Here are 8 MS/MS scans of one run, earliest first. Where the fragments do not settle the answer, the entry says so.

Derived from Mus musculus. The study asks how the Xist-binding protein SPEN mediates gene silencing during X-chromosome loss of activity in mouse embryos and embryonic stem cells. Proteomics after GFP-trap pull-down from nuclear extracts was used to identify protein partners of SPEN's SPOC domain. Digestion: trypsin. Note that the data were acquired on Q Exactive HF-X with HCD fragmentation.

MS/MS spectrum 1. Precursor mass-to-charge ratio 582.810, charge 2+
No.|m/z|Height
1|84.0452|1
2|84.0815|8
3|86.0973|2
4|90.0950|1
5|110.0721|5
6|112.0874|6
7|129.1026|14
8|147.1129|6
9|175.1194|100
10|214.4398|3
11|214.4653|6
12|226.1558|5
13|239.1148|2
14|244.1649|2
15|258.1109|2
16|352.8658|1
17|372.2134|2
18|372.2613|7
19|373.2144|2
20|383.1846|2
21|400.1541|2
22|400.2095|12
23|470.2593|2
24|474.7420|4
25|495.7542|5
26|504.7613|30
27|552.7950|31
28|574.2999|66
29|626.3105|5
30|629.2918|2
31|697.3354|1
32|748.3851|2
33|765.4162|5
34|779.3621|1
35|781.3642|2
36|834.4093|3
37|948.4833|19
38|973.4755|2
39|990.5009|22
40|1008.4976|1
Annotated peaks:
  175.1194 y1
  765.4162 y6
  400.2095 b3
  626.3105 b5
  697.3354 b6
  834.4093 b7
  990.5009 b8
  495.7542 b8 2+
  748.3851 y6-NH3
  383.1846 b3-NH3
  973.4755 b8-NH3
  372.2134 a3
  574.2999 p-NH3 2+
  84.0452 imm E-H2O
  110.0721 imm H
  112.0874 imm R-NH3
Rank 1: WGRPEAHRR - 95%

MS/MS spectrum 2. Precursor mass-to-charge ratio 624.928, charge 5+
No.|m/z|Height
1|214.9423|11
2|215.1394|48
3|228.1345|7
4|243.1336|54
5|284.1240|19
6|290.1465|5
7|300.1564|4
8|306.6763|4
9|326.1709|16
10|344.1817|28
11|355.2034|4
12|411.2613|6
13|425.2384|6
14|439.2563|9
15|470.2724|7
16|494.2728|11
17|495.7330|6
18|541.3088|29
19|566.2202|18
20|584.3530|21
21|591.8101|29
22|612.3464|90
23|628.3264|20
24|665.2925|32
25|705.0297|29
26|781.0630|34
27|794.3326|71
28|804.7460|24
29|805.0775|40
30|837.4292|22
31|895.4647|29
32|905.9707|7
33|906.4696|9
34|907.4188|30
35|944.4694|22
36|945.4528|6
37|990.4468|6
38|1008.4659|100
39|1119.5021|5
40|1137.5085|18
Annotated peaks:
  494.2728 y4
  591.8101 y11 2+
  705.0297 y19 3+
  781.0630 y21 3+
  804.7460 y22 3+
  470.2724 b4
  541.3088 b5
  612.3464 b6
  306.6763 b6 2+
  355.2034 b7 2+
  895.4647 b9
  905.9707 b17 2+
  584.3530 a6
  284.1240 int. PAD
  300.1564 int. ADL
  805.0775 y22 3+ isotope
  906.4696 b17 2+ isotope
Rank 1: ERIAAAPADLYLRPGSEQPGRPGSHGYVR - 90%

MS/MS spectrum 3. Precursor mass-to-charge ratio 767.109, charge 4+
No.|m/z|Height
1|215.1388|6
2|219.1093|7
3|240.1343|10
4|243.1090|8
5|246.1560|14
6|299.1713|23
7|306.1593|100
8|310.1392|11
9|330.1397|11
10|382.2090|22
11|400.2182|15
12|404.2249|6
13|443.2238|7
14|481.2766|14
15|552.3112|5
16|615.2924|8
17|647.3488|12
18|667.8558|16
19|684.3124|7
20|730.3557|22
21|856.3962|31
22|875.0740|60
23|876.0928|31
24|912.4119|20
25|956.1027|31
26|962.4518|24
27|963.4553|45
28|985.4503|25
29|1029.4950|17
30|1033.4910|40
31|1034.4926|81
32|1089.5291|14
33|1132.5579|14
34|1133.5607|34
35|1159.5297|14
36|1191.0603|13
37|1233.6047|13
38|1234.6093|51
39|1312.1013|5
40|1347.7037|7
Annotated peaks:
  306.1593 y2
  615.2924 y5
  667.8558 y11 2+
  1089.5291 y19 2+
  1312.1013 y24 2+
  875.0740 y24 3+
  443.2238 b5
  240.1343 b3-H2O
  243.1090 int. GGQ
  310.1392 int. PPD
  330.1397 int. SGGQ
Rank 1: LSGGQGGESDGFSHTEGQPQRLPQPPDMR - 60%
Looks chimeric with: NALTVAAEDSGVQTR (2+, m/z 766.39): b3 299.1713, b4 400.2182, y3 404.2249, y6 647.3488, y9 962.4518, y10 1033.4910, y11 1132.5579, y12 1233.6047

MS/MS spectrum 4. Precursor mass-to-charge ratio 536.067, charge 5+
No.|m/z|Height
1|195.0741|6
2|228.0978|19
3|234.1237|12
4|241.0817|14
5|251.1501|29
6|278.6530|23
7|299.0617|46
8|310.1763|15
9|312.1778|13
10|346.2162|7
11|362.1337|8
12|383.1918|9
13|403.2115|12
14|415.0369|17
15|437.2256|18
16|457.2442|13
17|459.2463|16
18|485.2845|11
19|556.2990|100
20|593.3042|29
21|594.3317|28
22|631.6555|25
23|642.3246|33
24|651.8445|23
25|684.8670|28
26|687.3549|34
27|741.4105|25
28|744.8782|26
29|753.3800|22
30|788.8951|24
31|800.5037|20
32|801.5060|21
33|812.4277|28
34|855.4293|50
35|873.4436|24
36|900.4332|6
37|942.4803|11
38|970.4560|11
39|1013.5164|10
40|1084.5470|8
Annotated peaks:
  312.1778 y2
  459.2463 y3
  556.2990 y4
  278.6530 y4 2+
  855.4293 y7
  970.4560 y8
  228.0978 b3-H2O
Rank 1: SSAAGEVYRSHLPTHLDPAMPFHR - 60%

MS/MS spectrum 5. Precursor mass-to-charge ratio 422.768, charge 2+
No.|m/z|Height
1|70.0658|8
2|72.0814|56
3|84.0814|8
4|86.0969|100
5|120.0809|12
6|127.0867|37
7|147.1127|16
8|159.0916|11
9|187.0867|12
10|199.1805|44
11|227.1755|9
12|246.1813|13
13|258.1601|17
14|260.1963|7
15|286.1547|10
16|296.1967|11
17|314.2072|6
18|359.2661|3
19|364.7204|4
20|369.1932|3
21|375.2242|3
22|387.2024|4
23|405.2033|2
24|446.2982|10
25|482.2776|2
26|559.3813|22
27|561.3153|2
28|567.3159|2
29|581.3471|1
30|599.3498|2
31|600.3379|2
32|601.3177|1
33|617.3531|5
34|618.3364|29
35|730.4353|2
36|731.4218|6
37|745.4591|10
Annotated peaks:
  147.1127 y1
  246.1813 y2
  359.2661 y3
  446.2982 y4
  559.3813 y5
  745.4591 y6
  286.1547 b2
  599.3498 b5
  364.7204 y6-NH3 2+
  581.3471 b5-H2O
  258.1601 a2
  296.1967 int. LSI-H2O
  314.2072 int. LSI
  369.1932 int. WLS-H2O
  387.2024 int. WLS
  72.0814 imm V
  84.0814 imm K-NH3
  86.0969 imm L/I
  159.0916 imm W
Rank 1: VWLSIVK - 99%

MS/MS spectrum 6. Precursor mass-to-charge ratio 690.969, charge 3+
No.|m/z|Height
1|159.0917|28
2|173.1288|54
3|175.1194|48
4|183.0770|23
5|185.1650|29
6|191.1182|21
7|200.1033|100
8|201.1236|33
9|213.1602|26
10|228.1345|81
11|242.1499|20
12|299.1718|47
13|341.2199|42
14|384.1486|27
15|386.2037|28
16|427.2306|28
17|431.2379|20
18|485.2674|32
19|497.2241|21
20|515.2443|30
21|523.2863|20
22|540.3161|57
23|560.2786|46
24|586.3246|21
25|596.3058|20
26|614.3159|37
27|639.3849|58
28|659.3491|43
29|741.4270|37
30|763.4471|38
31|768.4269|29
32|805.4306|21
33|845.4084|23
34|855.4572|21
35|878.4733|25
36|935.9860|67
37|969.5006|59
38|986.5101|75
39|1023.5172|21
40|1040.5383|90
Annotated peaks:
  175.1194 y1
  431.2379 y3
  560.2786 y4
  659.3491 y5
  845.4084 y7
Rank 1: ASMSEFLESEDGEVEQQR - 90%

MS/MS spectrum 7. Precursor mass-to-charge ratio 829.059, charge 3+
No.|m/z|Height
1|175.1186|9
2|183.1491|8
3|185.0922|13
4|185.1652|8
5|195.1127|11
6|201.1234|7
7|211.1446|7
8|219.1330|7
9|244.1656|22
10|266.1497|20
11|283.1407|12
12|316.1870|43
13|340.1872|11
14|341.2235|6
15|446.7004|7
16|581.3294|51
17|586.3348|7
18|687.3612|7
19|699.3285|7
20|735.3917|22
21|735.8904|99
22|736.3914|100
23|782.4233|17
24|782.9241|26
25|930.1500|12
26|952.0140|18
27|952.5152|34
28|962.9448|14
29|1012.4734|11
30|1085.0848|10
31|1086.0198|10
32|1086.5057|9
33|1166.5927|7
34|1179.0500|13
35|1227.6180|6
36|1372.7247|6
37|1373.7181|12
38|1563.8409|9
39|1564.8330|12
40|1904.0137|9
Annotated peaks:
  175.1186 y1
  446.7004 y7 2+
  962.9448 y16 2+
  1012.4734 y17 2+
  1086.0198 y18 2+
  1179.0500 y20 2+
Rank 1: KGEFVNEYVGELIDEEECRAR - 90%

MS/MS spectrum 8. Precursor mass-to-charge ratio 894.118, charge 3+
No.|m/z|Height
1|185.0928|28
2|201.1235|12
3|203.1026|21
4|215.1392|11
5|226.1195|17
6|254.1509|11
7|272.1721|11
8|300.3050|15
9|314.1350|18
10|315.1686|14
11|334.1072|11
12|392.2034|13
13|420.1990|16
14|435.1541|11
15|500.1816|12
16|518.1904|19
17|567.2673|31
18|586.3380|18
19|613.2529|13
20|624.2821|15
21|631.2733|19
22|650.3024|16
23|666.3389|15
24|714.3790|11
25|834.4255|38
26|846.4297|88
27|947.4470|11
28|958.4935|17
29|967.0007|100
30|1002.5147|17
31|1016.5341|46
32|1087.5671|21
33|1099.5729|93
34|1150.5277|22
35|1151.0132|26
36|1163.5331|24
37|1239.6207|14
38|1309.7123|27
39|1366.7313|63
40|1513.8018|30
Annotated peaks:
  650.3024 y5
  846.4297 y7
  1002.5147 y9
  1099.5729 y10
  1309.7123 y12
  1366.7313 y13
  1513.8018 y14
  967.0007 y18 2+
  1016.5341 y19 2+
  1239.6207 y23 2+
  203.1026 b2
  435.1541 b4
  958.4935 y18-NH3 2+
  185.0928 b2-H2O
  314.1350 b3-H2O
  518.1904 b5-H2O
  631.2733 b6-H2O
  1150.5277 b11-NH3
  215.1392 int. TI
  254.1509 int. PGV
  334.1072 int. TEC
  420.1990 int. PANH
  567.2673 int. PANHF
Rank 1: TTECTIVPANHFGPIPGVPVGTMWR - 90%